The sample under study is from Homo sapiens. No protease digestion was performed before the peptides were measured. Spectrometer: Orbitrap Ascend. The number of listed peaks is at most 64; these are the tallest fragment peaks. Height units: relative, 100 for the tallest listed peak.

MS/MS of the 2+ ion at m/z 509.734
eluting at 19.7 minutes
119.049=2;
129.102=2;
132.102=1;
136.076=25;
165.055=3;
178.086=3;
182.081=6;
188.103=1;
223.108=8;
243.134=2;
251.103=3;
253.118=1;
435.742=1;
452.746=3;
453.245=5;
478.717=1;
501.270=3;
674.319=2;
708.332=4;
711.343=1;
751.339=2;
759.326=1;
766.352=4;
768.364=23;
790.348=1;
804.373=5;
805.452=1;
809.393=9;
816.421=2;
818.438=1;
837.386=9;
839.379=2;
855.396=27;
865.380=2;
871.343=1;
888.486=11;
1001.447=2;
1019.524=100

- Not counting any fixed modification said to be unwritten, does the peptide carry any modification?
  No, nothing to report.

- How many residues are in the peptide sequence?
  9 residues in total.

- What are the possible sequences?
  YSGTRSNAY [secure, 99%]

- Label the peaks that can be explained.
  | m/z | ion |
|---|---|
| 855.396 | y8+ |
| 136.076 | immonium Y |
| 768.364 | y7+ |
| 809.393 | a8+ |
| 837.386 | b8+ |
| 223.108 | a2+ |
| 182.081 | y1+ |
| 766.352 | b7+ |
| 251.103 | b2+ |
| 751.339 | y7-NH3+ |
| 253.118 | y2+ |
| 711.343 | y6+ |

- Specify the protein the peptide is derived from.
  Transmembrane channel-like protein 5 (TMC5, Q6UXY8), residues 83 to 91.